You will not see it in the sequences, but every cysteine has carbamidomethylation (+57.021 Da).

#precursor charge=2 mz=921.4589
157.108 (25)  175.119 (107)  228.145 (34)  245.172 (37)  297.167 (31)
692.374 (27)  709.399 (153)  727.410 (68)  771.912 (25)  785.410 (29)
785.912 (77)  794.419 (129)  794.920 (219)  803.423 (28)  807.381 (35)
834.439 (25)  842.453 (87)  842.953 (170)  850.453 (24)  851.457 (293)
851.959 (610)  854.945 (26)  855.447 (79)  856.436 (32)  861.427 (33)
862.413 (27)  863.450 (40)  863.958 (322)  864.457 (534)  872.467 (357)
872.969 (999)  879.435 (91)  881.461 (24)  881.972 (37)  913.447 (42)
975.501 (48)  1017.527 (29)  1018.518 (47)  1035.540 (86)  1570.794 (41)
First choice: RAS[Phospho]ALIDRPAPYFER (90%)
Modified residues: phosphorylation on S3
Intensity explained: 28%
Bonds covered: 4 of 14
Observed mass: 1840.903 Da
Order not shown by the fragments: R1-A2, S3-D7, P9-E14
Peak annotations: y(1)-H2O at 157.108, y(1) at 175.119, b(2) at 228.145, b(3)-H3PO4 at 297.167, b(7)-H3PO4 at 709.399, b(14)-H3PO4^2 at 785.410, y(14)-H3PO4^2 at 794.419, y(14)-H3PO4^2 isotope at 794.920, b(7) at 807.381, y(7)-H2O at 861.427, y(7)-NH3 at 862.413, prec-H3PO4^2 at 872.467, y(7) at 879.435, y(8)-H2O at 1017.527, y(8)-NH3 at 1018.518, y(8) at 1035.540

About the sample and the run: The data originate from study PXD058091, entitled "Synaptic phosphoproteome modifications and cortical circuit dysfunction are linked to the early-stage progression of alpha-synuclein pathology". Organism of origin: Mus musculus. Recorded for this sample: strain: C57; material: sensorimotor cortex homogenate; treatment: alpha-synuclein preformed fibrils; time: 3 months post-injection; extract: phosphopeptide enrichment (PolyMAC). Proteins were subjected to digestion with trypsin. MS/MS on Orbitrap Fusion Lumos, fragmentation by HCD.